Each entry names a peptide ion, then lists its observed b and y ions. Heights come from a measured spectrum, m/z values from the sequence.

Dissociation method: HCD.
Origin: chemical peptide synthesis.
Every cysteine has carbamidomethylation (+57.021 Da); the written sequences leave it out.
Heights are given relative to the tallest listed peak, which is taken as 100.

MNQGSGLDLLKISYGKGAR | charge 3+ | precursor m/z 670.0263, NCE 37
<peaks>
(175.119; 37) = y1
(246.091; 26) = b2
(303.178; 13) = y3
(488.294; 28) = y5
(490.288; 17) = y9²⁺
(603.372; 9) = y11²⁺
(651.357; 29) = y6
(660.885; 11) = y12²⁺
(738.389; 100) = y7
(745.938; 10) = y14²⁺
(789.454; 9) = y15²⁺
(817.965; 20) = y16²⁺
(851.473; 80) = y8
(979.568; 66) = y9
(1092.652; 31) = y10
(1205.736; 18) = y11
(1320.763; 14) = y12
</peaks>

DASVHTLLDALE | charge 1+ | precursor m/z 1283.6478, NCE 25
<peaks>
(373.172; 2) = b4
(510.231; 27) = b5
(611.278; 47) = b6
(724.362; 44) = b7
(774.424; 4) = y7
(837.446; 57) = b8
(911.483; 28) = y8
(952.473; 72) = b9
(1010.552; 3) = y9
(1023.511; 100) = b10
(1097.584; 4) = y10
(1136.595; 89) = b11
(1168.621; 7) = y11
</peaks>

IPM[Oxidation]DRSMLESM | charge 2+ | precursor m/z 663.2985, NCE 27
<peaks>
(150.058; 18) = y1
(211.144; 4) = b2
(237.090; 45) = y2
(366.133; 6) = y3
(424.194; 6) = b7²⁺
(479.217; 3) = y4
(480.736; 5) = b8²⁺
(545.257; 22) = b9²⁺
(588.773; 16) = b10²⁺
(606.757; 100) = y10²⁺
(629.308; 1) = b5
(847.380; 13) = b7
(853.391; 2) = y7
(960.464; 18) = b8
(968.418; 6) = y8
(1089.507; 30) = b9
(1115.453; 14) = y9
(1176.539; 7) = b10
(1212.506; 15) = y10
</peaks>

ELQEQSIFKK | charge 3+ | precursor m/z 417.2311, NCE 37
<peaks>
(147.113; 80) = y1
(211.642; 3) = y3²⁺
(243.134; 4) = b2
(268.184; 2) = y4²⁺
(275.208; 82) = y2
(311.700; 3) = y5²⁺
(371.193; 5) = b3
(375.729; 2) = y6²⁺
(422.276; 100) = y3
(535.360; 23) = y4
(622.392; 48) = y5
(715.326; 6) = b6
(750.451; 10) = y6
(879.493; 6) = y7
</peaks>

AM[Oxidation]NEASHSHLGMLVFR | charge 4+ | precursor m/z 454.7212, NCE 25
<peaks>
(175.119; 15) = y1
(219.080; 5) = b2
(267.674; 4) = y4²⁺
(322.187; 63) = y2
(333.194; 5) = y5²⁺
(384.501; 37) = b11³⁺
(399.550; 5) = y10³⁺
(421.256; 100) = y3
(452.240; 12) = y12³⁺
(462.165; 6) = b4
(491.196; 23) = b9²⁺
(530.292; 6) = y9²⁺
(533.268; 45) = y14³⁺
(534.340; 62) = y4
(576.249; 76) = b11²⁺
(582.280; 38) = y15³⁺
(598.821; 17) = y10²⁺
(641.769; 42) = b12²⁺
(665.380; 21) = y5
(677.856; 28) = y12²⁺
(698.311; 18) = b13²⁺
(722.402; 48) = y6
(742.377; 6) = y13²⁺
(835.486; 6) = y7
</peaks>

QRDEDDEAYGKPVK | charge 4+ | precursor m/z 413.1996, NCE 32
<peaks>
(147.113; 33) = y1
(172.121; 3) = y3²⁺
(200.601; 1) = b3²⁺
(236.168; 1) = y4²⁺
(246.181; 10) = y2
(264.679; 7) = y5²⁺
(265.122; 1) = b4²⁺
(285.167; 4) = b2
(343.234; 100) = y3
(346.211; 34) = y6²⁺
(380.149; 2) = b6²⁺
(381.729; 13) = y7²⁺
(400.194; 8) = b3
(444.670; 1) = b7²⁺
(446.250; 4) = y8²⁺
(471.329; 9) = y4
(503.764; 5) = y9²⁺
(528.350; 70) = y5
(529.237; 8) = b4
(561.277; 2) = y10²⁺
(644.263; 8) = b5
(691.414; 45) = y6
(759.290; 11) = b6
(762.451; 20) = y7
(888.333; 5) = b7
(891.493; 2) = y8
(959.370; 2) = b8
(1179.455; 1) = b10
</peaks>

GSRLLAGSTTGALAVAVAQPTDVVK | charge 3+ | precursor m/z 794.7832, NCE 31
<peaks>
(147.113; 21) = y1
(246.181; 13) = y2
(345.250; 7) = y3
(414.246; 8) = b4
(460.277; 6) = y4
(501.272; 15) = b11²⁺
(514.293; 6) = y10²⁺
(527.330; 12) = b5
(536.791; 40) = b12²⁺
(561.324; 6) = y5
(593.333; 33) = b13²⁺
(598.367; 12) = b6
(628.852; 45) = b14²⁺
(655.389; 10) = b7
(658.377; 100) = y6
(678.386; 16) = b15²⁺
(713.904; 16) = b16²⁺
(742.421; 7) = b8
(763.438; 35) = b17²⁺
(786.436; 31) = y7
(857.473; 80) = y8
(956.541; 57) = y9
(1001.537; 10) = b11
(1027.578; 69) = y10
(1072.575; 65) = b12
(1126.647; 37) = y11
(1185.659; 14) = b13
(1197.684; 18) = y12
(1256.696; 33) = b14
(1355.764; 9) = b15
(1426.801; 6) = b16
</peaks>

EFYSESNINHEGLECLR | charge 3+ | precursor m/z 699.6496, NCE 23
<peaks>
(277.118; 16) = b2
(440.182; 2) = b3
(448.234; 1) = y3
(507.245; 1) = y8²⁺
(564.267; 9) = y9²⁺
(577.276; 3) = y4
(620.809; 7) = y10²⁺
(677.830; 12) = y11²⁺
(690.360; 3) = y5
(721.346; 66) = y12²⁺
(747.382; 5) = y6
(785.868; 42) = y13²⁺
(829.384; 100) = y14²⁺
(876.424; 2) = y7
(910.915; 71) = y15²⁺
(984.449; 1) = y16²⁺
</peaks>

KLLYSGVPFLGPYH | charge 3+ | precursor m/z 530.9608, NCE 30
<peaks>
(156.077; 20) = y1
(208.600; 1) = y3²⁺
(237.111; 1) = y4²⁺
(242.186; 1) = b2
(293.653; 3) = y5²⁺
(319.140; 3) = y2
(355.270; 2) = b3
(367.187; 1) = y6²⁺
(381.231; 1) = b7²⁺
(415.713; 100) = y7²⁺
(429.758; 5) = b8²⁺
(465.248; 1) = y8²⁺
(473.214; 47) = y4
(503.292; 1) = b9²⁺
(518.334; 2) = b4
(586.298; 41) = y5
(605.366; 2) = b5
(662.387; 33) = b6
(675.348; 4) = y12²⁺
(733.367; 17) = y6
(761.456; 61) = b7
(830.420; 29) = y7
(858.508; 1) = b8
(1005.577; 12) = b9
</peaks>

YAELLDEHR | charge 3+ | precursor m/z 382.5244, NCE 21
<peaks>
(156.593; 2) = y2²⁺
(175.119; 7) = y1
(221.114; 8) = y3²⁺
(235.108; 30) = b2
(278.627; 6) = y4²⁺
(312.178; 14) = y2
(335.169; 21) = y5²⁺
(364.150; 9) = b3
(391.711; 43) = y6²⁺
(441.220; 16) = y3
(456.233; 55) = y7²⁺
(477.234; 6) = b4
(491.751; 100) = y8²⁺
(556.247; 50) = y4
(590.318; 1) = b5
(669.331; 43) = y5
(705.345; 1) = b6
(782.416; 17) = y6
(911.458; 1) = y7
</peaks>

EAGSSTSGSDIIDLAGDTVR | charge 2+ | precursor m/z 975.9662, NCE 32
<peaks>
(175.119; 52) = y1
(201.087; 10) = b2
(258.108; 48) = b3
(274.187; 12) = y2
(345.140; 15) = b4
(375.235; 58) = y3
(490.262; 7) = y4
(547.283; 54) = y5
(618.321; 59) = y6
(731.405; 85) = y7
(846.432; 100) = y8
(959.516; 81) = y9
(1072.600; 37) = y10
(1187.627; 33) = y11
(1274.659; 20) = y12
(1331.680; 66) = y13
(1418.712; 54) = y14
(1519.760; 26) = y15
(1606.792; 14) = y16
</peaks>